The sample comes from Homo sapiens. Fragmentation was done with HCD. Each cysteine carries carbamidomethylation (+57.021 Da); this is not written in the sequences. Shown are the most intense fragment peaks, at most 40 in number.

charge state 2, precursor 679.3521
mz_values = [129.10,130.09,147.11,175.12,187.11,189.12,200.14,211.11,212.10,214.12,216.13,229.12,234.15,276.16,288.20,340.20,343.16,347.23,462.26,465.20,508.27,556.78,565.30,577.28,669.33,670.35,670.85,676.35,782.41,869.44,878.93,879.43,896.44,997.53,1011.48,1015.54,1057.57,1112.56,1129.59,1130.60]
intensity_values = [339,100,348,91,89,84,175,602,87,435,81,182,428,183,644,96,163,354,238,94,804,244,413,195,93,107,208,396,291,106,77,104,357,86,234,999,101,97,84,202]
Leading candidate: (ac)-SVNPNKVDDLSK [confident, 99%]
Modifications: acetylation on the N-terminus
Calculated mass: 1356.6885 Da
Precursor mass error: +0.8 ppm
Explained intensity: 77%
Cleavages seen: 8 of 11
Source protein: Gastrokine-1 (GKN1, Q9NS71)
Residues: 122-133
Interpreted peaks: y1+ (147.11), y2+ (234.15), y3+ (347.23), y4+ (462.26), y5+ (577.28), y6+ (676.35), y9+ (1015.54), y9++ (508.27), y10+ (1129.59), y10++ (565.30), b2+ (229.12), b3+ (343.16), b8+ (896.44), b9+ (1011.48), y1-H2O+ (129.10), y1-NH3+ (130.09), y2-H2O+ (216.13), y9-H2O+ (997.53), y10-NH3+ (1112.56), y10-NH3++ (556.78), b2-H2O+ (211.11), precursor-H2O++ (670.35), precursor-NH3++ (670.85), NP internal (212.10), VN internal (214.12), PNK internal (340.20)